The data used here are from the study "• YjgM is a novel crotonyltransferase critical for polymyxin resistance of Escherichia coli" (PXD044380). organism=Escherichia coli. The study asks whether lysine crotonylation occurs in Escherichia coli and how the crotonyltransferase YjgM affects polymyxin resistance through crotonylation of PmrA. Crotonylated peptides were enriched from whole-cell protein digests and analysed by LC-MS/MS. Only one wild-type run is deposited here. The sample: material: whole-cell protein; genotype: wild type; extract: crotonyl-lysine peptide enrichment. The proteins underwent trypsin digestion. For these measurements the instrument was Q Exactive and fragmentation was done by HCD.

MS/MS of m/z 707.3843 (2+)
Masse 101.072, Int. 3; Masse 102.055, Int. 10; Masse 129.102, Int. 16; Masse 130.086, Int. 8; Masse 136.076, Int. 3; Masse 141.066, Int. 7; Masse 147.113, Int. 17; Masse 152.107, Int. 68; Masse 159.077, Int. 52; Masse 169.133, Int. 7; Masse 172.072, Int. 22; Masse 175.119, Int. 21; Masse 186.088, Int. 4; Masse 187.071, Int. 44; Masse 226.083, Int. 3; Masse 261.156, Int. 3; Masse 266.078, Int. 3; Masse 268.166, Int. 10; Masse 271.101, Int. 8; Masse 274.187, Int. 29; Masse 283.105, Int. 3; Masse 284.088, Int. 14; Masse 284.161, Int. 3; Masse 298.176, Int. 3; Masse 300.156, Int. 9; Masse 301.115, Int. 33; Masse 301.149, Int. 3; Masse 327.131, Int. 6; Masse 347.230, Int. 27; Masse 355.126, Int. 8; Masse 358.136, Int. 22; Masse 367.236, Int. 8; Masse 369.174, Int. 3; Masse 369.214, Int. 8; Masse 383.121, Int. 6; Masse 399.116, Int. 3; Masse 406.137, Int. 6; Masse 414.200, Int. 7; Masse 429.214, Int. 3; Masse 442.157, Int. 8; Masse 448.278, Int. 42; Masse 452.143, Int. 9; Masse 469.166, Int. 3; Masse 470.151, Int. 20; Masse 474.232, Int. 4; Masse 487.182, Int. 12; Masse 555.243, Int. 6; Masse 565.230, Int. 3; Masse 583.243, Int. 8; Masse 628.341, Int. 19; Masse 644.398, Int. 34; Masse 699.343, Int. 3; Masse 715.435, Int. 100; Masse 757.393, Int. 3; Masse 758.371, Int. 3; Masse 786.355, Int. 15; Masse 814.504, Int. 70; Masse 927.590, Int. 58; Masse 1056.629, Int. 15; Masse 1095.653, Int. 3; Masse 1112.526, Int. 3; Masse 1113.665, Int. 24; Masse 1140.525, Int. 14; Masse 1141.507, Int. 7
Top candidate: DANGELVAK(cr)TSLK (99%)
Modifications: crotonylation on K9 | Molecular formula: C61H104N16O22 | Calculated mass: 1412.7511 Da | Error: +2.1 ppm | Explained intensity: 68% | Protein match: DNA-directed RNA polymerase subunit beta' (rpoC, P0A8T8) | Residues: 558-570 | Residues the ladder does not order: D1-A2, S11-L12
Ion assignments: 102.06 (immonium E) | 129.10 (y1-H2O) | 130.09 (y1-NH3) | 147.11 (y1) | 159.08 (a2) | 172.07 (internal NG) | 186.09 (internal AN) | 187.07 (b2) | 268.17 (internal AK(cr)) | 283.11 (b3-H2O) | 284.09 (b3-NH3) | 298.18 (internal K(cr)T) | 300.16 (internal GEL) | 301.12 (b3) | 347.23 (y3) | 358.14 (b4) | 367.24 (internal VAK(cr)) | 369.21 (internal AK(cr)T) | 414.20 (internal NGEL) | 448.28 (y4) | 469.17 (b5-H2O) | 470.15 (b5-NH3) | 487.18 (b5) | 583.24 (b6-NH3) | 644.40 (y5) | 715.44 (y6) | 814.50 (y7) | 927.59 (y8) | 1056.63 (y9)